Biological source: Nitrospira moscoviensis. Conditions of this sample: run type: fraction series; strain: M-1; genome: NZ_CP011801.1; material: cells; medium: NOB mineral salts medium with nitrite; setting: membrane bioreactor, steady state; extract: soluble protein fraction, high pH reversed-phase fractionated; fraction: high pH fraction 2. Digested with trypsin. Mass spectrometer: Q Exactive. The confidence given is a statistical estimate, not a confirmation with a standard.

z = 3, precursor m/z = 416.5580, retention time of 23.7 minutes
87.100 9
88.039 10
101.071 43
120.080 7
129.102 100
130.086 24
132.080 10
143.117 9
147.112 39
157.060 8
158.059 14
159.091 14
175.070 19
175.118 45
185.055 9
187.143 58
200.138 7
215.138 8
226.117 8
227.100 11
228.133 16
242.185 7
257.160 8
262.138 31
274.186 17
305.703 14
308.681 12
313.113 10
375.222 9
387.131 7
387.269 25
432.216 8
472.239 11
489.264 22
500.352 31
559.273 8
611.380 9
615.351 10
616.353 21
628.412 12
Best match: LKEM(ox)QLNLDK, near certain
Modifications: oxidation on M4
Elemental formula: C53H94N14O18S
Precursor error: -5.6 ppm
Cleavages seen: 5 of 9
Protein match: Periplasmic heavy metal sensor (NITMOv2_3763, A0A0K2GH25)
Marked peaks: imm D (88.039), imm Q (101.071), y1-H2O+ (129.102), y1-NH3+ (130.086), y1+ (147.112), b2+ (242.185), y2+ (262.138), y3+ (375.222), y4-NH3+ (472.239), y4+ (489.264), y9-NH3++ (559.273)